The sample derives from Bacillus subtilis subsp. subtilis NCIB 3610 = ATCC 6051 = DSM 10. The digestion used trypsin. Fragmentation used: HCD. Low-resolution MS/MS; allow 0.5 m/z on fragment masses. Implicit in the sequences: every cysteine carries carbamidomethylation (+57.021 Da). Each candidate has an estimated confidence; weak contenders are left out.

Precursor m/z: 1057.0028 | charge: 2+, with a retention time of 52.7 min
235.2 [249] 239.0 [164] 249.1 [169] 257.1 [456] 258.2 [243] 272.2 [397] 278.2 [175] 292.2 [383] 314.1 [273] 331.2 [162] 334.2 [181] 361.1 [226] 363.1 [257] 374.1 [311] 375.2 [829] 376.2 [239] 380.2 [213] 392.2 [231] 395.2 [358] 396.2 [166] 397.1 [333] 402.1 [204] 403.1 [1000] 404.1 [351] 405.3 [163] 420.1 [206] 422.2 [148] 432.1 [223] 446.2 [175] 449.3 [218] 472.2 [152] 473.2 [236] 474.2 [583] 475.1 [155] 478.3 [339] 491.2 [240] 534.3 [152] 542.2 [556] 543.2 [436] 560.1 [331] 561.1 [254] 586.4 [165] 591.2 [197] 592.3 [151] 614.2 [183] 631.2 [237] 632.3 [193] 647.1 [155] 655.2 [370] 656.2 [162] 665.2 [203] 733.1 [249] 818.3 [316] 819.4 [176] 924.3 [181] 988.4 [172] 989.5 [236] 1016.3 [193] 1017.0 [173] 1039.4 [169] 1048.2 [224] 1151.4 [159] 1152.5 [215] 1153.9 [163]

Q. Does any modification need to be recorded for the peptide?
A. Yes. Reportable: oxidation on M17.

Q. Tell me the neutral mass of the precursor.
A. 2111.991 Da, calculated as (m/z − 1.00728) × 2.

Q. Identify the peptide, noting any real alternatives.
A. QAGYASAPTDYGLYLFM(ox)TK (99%)

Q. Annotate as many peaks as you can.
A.
* 395.2 = y3
* 542.2 = y4
* 655.2 = y5
* 818.3 = y6
* 988.4 = y8
* 1151.4 = y9
* 733.1 = y12(2+)
* 257.1 = b3
* 420.1 = b4
* 491.2 = b5
* 239.0 = b3-H2O
* 402.1 = b4-H2O
* 403.1 = b4-NH3
* 473.2 = b5-H2O
* 474.2 = b5-NH3
* 560.1 = b6-H2O
* 631.2 = b7-H2O
* 392.2 = a4
* 1048.2 = prec-H2O(2+)
* 404.1 = b4-NH3 iso1
* 475.1 = b5-NH3 iso1
* 656.2 = y5 iso1
* 819.4 = y6 iso1

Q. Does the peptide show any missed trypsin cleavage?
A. Zero missed sites.

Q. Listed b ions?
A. b3, b4 and b5.

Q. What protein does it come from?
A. Protein DinB (dinB, Q02886), residues 150 to 168.

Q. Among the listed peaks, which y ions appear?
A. y3, y4, y5, y6, y8, y9 and y12.